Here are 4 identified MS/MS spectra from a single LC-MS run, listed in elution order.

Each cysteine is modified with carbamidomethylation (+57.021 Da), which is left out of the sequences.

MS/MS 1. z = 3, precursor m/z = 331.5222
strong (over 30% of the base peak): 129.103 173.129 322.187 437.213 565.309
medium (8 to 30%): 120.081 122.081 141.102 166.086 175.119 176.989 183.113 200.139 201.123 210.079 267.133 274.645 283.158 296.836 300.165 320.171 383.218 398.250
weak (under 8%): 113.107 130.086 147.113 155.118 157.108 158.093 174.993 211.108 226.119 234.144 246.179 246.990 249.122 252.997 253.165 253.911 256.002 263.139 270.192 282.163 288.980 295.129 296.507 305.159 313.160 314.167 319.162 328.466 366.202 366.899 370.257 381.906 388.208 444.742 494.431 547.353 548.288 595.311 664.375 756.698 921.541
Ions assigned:
175.12,y1 +R
322.19,y2 +F
437.21,y3 +D
565.31,y4 +K
283.16,y4++
664.38,y5 +V
383.22,y6++ +T
157.11,y1-H2O
158.09,y1-NH3
305.16,y2-NH3
548.29,y4-NH3
274.65,y4-NH3++
211.11,b2-NH3
200.14,a2
173.13,internal-TV-CO
183.11,internal-TV-H2O
201.12,internal-TV
120.08,imm. F
Leading candidate: NLTVKDFR (prob. 0.99)
Elemental formula: C44H73N13O13
Organism: Homo sapiens
Order not fixed by the main ion series: N1-L2

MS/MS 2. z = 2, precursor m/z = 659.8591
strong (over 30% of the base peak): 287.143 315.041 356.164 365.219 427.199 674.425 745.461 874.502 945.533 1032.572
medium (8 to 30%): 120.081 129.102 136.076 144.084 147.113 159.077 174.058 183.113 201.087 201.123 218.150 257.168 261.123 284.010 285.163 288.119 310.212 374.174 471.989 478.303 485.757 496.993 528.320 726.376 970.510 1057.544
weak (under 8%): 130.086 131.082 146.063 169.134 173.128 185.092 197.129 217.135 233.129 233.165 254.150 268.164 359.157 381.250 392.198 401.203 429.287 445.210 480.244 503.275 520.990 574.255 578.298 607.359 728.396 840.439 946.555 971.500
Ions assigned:
147.11,y1 +K
218.15,y2 +A
365.22,y3 +F
478.30,y4 +L
674.43,y6 +PV
745.46,y7 +A
874.50,y8 +E
945.53,y9 +A
1032.57,y10 +S
174.06,b1 +(+42.01)-M
287.14,b2 +I
374.17,b3 +S
445.21,b4 +A
574.26,b5 +E
129.10,y1-H2O
130.09,y1-NH3
201.12,y2-NH3
356.16,b3-H2O
427.20,b4-H2O
146.06,a1
131.08,internal-SA-CO
159.08,internal-SA
169.13,internal-PV-CO
197.13,internal-PV
201.09,internal-AE
268.16,internal-APV
288.12,internal-SAE
310.21,internal-PVL
359.16,internal-SAEA
381.25,internal-APVL
401.20,internal-ISAE
528.32,internal-PVLFA
120.08,imm. F
Leading candidate: (+42.01)-MISAEAPVLFAK (prob. 0.99)
Elemental formula: C61H99N13O17S
Organism: Homo sapiens
Order not fixed by the main ion series: P7-V8

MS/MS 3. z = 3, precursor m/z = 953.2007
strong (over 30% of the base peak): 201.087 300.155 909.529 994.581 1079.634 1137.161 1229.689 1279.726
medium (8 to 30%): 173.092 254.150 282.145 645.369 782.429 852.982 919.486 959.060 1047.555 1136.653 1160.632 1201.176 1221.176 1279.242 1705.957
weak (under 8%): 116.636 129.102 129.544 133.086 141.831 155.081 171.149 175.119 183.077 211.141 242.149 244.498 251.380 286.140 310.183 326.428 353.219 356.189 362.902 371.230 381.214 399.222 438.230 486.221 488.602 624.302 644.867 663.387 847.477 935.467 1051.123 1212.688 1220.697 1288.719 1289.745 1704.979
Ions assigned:
175.12,y1 +R
645.37,y5
782.43,y6 +H
919.49,y7 +H
1047.56,y9 +GA
1160.63,y10 +L
1288.72,y11 +K
644.87,y11++
1704.98,y15
852.98,y15++
909.53,y16++ +I
959.06,y17++ +V
994.58,y18++ +A
1051.12,y19++ +L
1079.63,y20++ +G
1136.65,y21++ +N
1201.18,y22++ +E
1229.69,y23++ +G
201.09,b2 +EA
300.16,b3 +V
399.22,b4 +V
1221.18,b24++
1220.70,y23-H2O++
183.08,b2-H2O
282.15,b3-H2O
381.21,b4-H2O
438.23,b5-H2O
173.09,a2
371.23,a4
242.15,internal-LQ
286.14,internal-VGE
1137.16,y21++ iso1
Leading candidate: EAVVGENGLAVIGVFLKLGAHHQTLQR via the M+1 peak (prob. 0.90)
Elemental formula: C128H210N38O36
Organism: Homo sapiens
Order not fixed by the main ion series: E1-A2, G13-L16, G19-A20, Q23-T24, L25-Q26

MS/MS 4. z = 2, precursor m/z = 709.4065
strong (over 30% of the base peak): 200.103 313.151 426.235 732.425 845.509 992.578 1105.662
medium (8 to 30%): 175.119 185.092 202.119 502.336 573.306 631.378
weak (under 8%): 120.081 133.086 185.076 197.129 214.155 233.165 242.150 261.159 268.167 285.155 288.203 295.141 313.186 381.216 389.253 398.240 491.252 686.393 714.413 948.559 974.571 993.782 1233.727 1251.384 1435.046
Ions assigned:
175.12,y1 +R
288.20,y2 +L
389.25,y3 +T
502.34,y4 +L
631.38,y5 +E
732.43,y6 +T
845.51,y7 +I
992.58,y8 +F
1105.66,y9 +I
1233.73,y10 +Q
185.09,b2 +(+42.01)-AA
313.15,b3 +Q
426.24,b4 +I
573.31,b5 +F
686.39,b6 +I
714.41,y6-H2O
974.57,y8-H2O
295.14,b3-H2O
285.16,a3
398.24,a4
200.10,internal-AQ
214.16,internal-QI-CO
233.17,internal-IF-CO
242.15,internal-QI
261.16,internal-IF
313.19,internal-AQI
491.25,internal-FITE
120.08,imm. F
Leading candidate: (+42.01)-AAQIFITELTLR (prob. 0.99)
Elemental formula: C65H108N16O19
Organism: Homo sapiens
Order not fixed by the main ion series: A1-A2

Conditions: The biological material was derived from Homo sapiens. Enzyme used for proteolysis: trypsin. The method of fragmentation was HCD.